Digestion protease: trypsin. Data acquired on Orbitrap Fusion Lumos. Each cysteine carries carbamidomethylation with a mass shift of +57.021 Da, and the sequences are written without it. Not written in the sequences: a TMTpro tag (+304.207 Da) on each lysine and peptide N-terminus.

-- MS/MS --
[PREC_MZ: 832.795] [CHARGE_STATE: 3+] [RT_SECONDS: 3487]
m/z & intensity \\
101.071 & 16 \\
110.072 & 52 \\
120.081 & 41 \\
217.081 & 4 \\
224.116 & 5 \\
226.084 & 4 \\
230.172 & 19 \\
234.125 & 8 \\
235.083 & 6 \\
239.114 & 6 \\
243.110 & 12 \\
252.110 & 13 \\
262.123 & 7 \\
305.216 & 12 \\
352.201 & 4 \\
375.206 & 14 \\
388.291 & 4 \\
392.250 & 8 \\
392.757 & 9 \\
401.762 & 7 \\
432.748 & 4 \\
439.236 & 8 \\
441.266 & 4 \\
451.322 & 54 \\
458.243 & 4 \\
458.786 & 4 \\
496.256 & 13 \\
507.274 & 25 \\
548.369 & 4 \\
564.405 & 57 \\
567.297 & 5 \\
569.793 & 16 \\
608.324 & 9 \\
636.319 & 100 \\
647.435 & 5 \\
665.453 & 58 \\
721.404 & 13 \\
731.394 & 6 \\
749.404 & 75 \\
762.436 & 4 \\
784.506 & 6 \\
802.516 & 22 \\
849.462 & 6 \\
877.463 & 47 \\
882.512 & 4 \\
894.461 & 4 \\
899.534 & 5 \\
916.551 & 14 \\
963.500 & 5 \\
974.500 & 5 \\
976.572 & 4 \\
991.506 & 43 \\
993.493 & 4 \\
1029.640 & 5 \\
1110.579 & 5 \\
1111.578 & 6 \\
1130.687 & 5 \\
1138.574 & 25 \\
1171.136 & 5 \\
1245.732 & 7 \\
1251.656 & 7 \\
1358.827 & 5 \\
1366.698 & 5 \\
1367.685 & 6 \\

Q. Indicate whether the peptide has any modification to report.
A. No, none to report.

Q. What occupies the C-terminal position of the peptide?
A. Lysine [K].

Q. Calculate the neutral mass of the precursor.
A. 2495.363 Da; that is (m/z − 1.00728) times 3.

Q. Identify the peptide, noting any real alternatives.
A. SDEIQNFIDTLNHTLK (prob. 99%)

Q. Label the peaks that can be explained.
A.
101.071: imm Q
110.072: imm H
120.081: imm F
217.081: int(DT)
224.116: int(NH-CO)
239.114: int(HT)
243.110: int(QN)
252.110: int(NH)
305.216: cleaved tag
352.201: int(HTL)
375.206: int(NFI)
392.250: b1
392.757: y4-H2O++
401.762: y4++
451.322: y1
458.786: y5++
507.274: b2
564.405: y2
608.324: a3
636.319: b3
647.435: y3-H2O
665.453: y3
721.404: a4
731.394: b4-H2O
749.404: b4
784.506: y4-H2O
802.516: y4
849.462: a5
877.463: b5
899.534: y5-NH3
916.551: y5
991.506: b6
1029.640: y6
1110.579: a7
1111.578: a7 isotope
1130.687: y7
1138.574: b7
1245.732: y8
1251.656: b8
1366.698: b9

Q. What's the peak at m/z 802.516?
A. m/z: 802.516 | Ion: y4 | Description: the last 4 residues (HTLK), charge 1+